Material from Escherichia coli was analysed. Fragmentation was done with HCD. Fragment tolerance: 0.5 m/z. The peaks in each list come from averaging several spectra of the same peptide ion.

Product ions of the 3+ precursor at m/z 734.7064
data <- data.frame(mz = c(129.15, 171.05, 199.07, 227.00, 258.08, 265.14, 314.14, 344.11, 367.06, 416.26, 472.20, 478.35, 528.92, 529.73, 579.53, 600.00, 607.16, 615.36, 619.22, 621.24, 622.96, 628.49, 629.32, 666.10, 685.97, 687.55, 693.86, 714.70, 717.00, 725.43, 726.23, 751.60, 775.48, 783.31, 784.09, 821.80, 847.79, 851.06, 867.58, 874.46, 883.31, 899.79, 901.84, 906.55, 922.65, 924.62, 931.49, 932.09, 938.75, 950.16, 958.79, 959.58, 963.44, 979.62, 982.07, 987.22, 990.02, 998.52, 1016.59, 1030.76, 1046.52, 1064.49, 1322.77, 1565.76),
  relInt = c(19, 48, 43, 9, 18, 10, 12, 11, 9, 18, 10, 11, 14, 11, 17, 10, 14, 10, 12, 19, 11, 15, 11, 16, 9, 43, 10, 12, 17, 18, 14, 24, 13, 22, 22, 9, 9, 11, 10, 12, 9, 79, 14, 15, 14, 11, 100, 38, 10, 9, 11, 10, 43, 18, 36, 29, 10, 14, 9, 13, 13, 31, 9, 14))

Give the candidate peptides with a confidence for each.
1. AAPTPAKPM[Oxidation]GPNDYM[Oxidation]VIGLAR 0.99

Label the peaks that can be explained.
416.26 (y4), 265.14 (y5(2+)), 628.49 (y6), 775.48 (y7), 1565.76 (y14), 783.31 (y14(2+)), 847.79 (y15(2+)), 883.31 (y16(2+)), 931.49 (y17(2+)), 982.07 (y18(2+)), 1030.76 (y19(2+)), 687.55 (y19(3+)), 171.05 (b4(2+)), 714.70 (b14(2+)), 922.65 (b18(2+) or y17-H2O(2+)), 938.75 (y8 or b10)